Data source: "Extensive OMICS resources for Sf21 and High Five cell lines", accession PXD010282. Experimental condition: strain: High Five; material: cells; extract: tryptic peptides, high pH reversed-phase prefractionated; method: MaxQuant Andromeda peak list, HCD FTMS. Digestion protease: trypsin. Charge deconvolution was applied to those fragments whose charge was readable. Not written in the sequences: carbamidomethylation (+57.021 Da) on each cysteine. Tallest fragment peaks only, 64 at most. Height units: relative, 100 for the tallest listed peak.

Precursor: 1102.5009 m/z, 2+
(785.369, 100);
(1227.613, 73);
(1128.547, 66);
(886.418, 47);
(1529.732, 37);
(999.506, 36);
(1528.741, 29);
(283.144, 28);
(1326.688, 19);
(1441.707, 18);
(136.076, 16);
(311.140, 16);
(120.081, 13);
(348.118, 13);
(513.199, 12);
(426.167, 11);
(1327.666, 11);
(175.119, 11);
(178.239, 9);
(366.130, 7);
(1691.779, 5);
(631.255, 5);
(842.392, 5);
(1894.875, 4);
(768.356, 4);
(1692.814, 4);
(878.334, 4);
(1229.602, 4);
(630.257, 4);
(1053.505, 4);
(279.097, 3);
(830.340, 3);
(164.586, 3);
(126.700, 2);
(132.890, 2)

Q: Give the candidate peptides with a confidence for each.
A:
1. FYDSYSDVVELTPHNFDR, very strong, 99%

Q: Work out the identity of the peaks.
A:
m/z 120.081: imm. F
m/z 136.076: imm. Y
m/z 175.119: y1+
m/z 279.097: int YD
m/z 283.144: a2+
m/z 311.140: b2+
m/z 348.118: int YDS-H2O
m/z 366.130: int YDS
m/z 426.167: b3+
m/z 513.199: b4+
m/z 785.369: y6+
m/z 886.418: y7+
m/z 999.506: y8+
m/z 1128.547: y9+
m/z 1227.613: y10+
m/z 1326.688: y11+
m/z 1441.707: y12+
m/z 1528.741: y13+
m/z 1529.732: y13+ isotope

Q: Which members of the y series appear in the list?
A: y1, y6, y7, y8, y9, y10, y11, y12 and y13.

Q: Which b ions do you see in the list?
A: b2, b3 and b4.

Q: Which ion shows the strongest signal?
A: The peak at m/z 785.369 is the ion y6+, which here means the last 6 residues (PHNFDR), charge 1+.